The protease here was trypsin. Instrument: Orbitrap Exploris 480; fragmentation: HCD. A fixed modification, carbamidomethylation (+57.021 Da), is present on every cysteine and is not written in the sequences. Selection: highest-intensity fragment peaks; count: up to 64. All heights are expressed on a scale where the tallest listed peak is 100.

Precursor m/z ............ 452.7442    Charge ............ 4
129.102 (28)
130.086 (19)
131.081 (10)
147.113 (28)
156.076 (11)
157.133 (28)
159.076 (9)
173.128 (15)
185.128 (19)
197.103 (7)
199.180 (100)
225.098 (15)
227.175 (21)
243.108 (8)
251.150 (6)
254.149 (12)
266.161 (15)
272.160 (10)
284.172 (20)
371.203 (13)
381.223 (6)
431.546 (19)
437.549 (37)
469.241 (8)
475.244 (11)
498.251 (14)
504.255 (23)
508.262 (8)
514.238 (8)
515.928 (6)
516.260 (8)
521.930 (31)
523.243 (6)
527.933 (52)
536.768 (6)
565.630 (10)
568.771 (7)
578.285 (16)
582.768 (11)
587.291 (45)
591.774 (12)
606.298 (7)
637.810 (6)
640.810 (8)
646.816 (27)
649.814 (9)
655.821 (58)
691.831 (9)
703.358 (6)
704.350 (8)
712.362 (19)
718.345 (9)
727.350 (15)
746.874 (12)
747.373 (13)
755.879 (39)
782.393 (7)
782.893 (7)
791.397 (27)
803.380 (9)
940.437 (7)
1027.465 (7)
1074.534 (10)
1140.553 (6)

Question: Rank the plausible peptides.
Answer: {"LLASLHTSRSAYHSHK": "99%"}

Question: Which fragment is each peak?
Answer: {"y1-H2O": 129.10, "y1-NH3": 130.09, "int. AS-CO": 131.08, "y1": 147.11, "int. LA-CO": 157.13, "int. AS": 159.08, "int. LA": 185.13, "int. HS-CO": 197.10, "a2": 199.18, "int. HS": 225.10, "b2": 227.18, "int. LH": 251.15, "int. LAS-H2O": 254.15, "y2-H2O": 266.16, "int. LAS": 272.16, "y2": 284.17, "y3": 371.20, "y11(3+)": 437.55, "y12(3+)": 475.24, "y13(3+)": 504.26, "y4": 508.26, "y14(3+)": 527.93, "y9(2+)": 536.77, "y15(3+)": 565.63, "y10-H2O(2+)": 578.29, "y10(2+)": 587.29, "y11-H2O(2+)": 646.82, "y11(2+)": 655.82, "y12-H2O(2+)": 703.36, "y12(2+)": 712.36, "y13-H2O(2+)": 746.87, "y13-H2O(2+) 13C": 747.37, "y13(2+)": 755.88, "y14-H2O(2+)": 782.39, "y14-H2O(2+) 13C": 782.89, "y14(2+)": 791.40}